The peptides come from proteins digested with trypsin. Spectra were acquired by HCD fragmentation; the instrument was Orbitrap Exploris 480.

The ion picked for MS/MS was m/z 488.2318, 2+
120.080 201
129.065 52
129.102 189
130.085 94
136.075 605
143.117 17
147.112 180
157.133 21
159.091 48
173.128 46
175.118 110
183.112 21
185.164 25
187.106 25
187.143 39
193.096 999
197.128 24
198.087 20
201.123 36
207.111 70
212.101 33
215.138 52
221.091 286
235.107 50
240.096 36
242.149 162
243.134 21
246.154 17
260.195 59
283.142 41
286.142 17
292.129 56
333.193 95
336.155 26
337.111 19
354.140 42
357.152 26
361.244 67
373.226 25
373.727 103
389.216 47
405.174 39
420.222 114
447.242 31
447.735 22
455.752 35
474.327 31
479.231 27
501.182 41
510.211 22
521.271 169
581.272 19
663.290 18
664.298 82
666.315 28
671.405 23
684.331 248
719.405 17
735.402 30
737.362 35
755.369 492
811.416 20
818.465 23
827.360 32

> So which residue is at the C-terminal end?
That is lysine (K).

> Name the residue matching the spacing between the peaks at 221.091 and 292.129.
A residue mass of 71.037, that of alanine (A), matches the observed gap of 71.038.

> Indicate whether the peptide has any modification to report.
No, nothing to report.

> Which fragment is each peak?
mz,ion
193.10,a2
136.08,Y immonium
755.37,y6
221.09,b2
684.33,y5
129.10,y1-H2O
147.11,y1
521.27,y4
420.22,y3
333.19,y2
130.09,y1-NH3
207.11,internal YA-CO
292.13,b3
235.11,internal YA
159.09,W immonium
737.36,y6-H2O
666.32,y5-H2O
336.16,internal AYT

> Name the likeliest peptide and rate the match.
  GYAYTSWK (very high, 99%)

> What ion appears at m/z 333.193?
The ion y2 gives the peak at m/z 333.193; it corresponds to the last 2 residues (WK), charge 1+.

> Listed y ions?
y1, y2, y3, y4, y5 and y6.